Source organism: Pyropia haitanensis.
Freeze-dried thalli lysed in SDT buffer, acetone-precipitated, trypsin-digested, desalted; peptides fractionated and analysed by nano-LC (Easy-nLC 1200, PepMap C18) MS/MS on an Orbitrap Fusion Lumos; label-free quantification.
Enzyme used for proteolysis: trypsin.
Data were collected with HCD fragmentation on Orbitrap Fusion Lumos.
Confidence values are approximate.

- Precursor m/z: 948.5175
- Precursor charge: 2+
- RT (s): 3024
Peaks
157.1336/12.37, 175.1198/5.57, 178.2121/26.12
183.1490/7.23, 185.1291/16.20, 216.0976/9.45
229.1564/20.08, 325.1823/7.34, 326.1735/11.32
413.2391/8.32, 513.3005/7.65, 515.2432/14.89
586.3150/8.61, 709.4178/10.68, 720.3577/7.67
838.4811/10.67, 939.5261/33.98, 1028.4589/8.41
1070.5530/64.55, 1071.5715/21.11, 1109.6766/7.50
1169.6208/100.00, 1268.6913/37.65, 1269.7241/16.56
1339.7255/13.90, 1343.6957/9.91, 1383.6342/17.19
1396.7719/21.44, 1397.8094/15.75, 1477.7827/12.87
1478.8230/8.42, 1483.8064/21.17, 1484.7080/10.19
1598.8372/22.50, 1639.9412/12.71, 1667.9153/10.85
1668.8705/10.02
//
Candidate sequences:
1) ALLDSGAVVMTERPVQPL	0.99
Theoretical neutral mass: 1895.0186 Da
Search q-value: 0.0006
Observed mass: 1895.020 Da
Specificity: one end was not made by the enzyme
Fragment ions:
| m/z | ion |
|---|---|
| 157.1336 | a2 |
| 185.1291 | b2 |
| 216.0976 | internal-SGA |
| 229.1564 | y2 |
| 413.2391 | b4 |
| 838.4811 | y7 |
| 939.5261 | y8 |
| 1070.5530 | y9 |
| 1169.6208 | y10 |
| 1268.6913 | y11 |
| 1339.7255 | y12 |
| 1343.6957 | b13 |
| 1396.7719 | y13 |
| 1483.8064 | y14 |
| 1598.8372 | y15 |